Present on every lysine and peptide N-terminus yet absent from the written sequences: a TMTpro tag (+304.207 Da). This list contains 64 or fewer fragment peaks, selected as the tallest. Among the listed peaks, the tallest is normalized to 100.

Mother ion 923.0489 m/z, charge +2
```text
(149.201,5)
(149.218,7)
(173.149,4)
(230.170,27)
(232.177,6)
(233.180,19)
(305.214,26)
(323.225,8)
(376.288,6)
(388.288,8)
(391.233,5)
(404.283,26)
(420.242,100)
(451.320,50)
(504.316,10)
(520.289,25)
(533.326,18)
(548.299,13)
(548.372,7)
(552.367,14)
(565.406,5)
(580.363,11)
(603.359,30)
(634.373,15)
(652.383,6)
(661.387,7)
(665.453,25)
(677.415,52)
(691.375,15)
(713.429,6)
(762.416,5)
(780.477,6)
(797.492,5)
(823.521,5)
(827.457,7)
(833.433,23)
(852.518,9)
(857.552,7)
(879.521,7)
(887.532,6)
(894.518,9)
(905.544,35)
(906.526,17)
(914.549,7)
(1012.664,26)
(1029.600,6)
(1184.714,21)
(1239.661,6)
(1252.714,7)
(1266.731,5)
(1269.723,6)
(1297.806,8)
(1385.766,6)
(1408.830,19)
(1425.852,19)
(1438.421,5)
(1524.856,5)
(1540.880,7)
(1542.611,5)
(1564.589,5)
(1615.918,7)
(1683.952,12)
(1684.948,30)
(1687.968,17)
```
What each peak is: y1 +K at 451.320; y2 +E at 580.363; y3 +K at 1012.664; y5 +GD at 1184.714; y6 +I at 1297.806; y7 +Q at 1425.852; y7²⁺ at 713.429; b1 +N(deam) at 420.242; b2 +Q at 548.299; b3 +I at 661.387; b5 +GD at 833.433; y7-NH3 at 1408.830; whole tag at 305.214
Putative peptide: N(deam)QIGDKEK (confidence 0.99)
PTMs: deamidation on N1
Explained intensity: 36%
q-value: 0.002
Protein's organism: Mus musculus

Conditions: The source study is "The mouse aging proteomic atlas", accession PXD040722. Source organism: Mus musculus. Sample details: strain: C57BL/6J; genotype: wild type; mixed in run: ages 6, 15, 24 and 30 months. Peptides were generated by digestion with trypsin. The instrument in this experiment was Orbitrap Fusion Lumos.